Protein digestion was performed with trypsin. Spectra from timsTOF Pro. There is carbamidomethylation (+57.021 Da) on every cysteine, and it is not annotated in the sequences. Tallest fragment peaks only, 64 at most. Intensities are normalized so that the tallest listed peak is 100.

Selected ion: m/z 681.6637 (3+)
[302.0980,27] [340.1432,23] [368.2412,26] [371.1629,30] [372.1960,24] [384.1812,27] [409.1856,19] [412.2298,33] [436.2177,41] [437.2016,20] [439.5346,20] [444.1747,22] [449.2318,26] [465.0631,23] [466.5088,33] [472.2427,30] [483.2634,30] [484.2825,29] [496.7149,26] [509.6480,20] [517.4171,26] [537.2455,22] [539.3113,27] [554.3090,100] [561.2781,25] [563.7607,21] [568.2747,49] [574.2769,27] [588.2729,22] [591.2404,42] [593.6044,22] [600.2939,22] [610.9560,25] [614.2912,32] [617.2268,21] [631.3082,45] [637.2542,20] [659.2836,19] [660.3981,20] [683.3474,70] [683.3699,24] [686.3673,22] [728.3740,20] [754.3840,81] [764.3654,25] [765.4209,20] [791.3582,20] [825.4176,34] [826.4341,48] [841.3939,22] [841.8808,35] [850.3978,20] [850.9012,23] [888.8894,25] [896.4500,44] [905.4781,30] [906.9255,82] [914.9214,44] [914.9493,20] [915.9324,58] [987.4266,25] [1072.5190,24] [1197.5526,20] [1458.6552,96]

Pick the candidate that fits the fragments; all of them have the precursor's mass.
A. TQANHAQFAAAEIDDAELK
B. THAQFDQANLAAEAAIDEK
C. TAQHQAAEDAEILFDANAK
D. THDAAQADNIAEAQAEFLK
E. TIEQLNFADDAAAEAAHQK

The answer is E. b and y ions matched in the spectrum: 0 for A, 2 for B, 0 for C, 0 for D and 13 for E.

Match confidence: very strong
Annotation:
y_3 +HQK	412.2298
y_4 +A	483.2634
y_5 +A	554.3090
y_6 +E	683.3474
y_7 +A	754.3840
y_8 +A	825.4176
y_9 +A	896.4500
y_11 2+ +DD	563.7607
y_12 +A	1197.5526
y_14 +NF	1458.6552
y_16 2+ +QL	850.3978
y_17 2+ +E	914.9214
b_4	472.2427
y_16-H2O 2+	841.3939
y_16-NH3 2+	841.8808
int ADD	302.0980
int EAAH	409.1856
y_16 2+ iso1	850.9012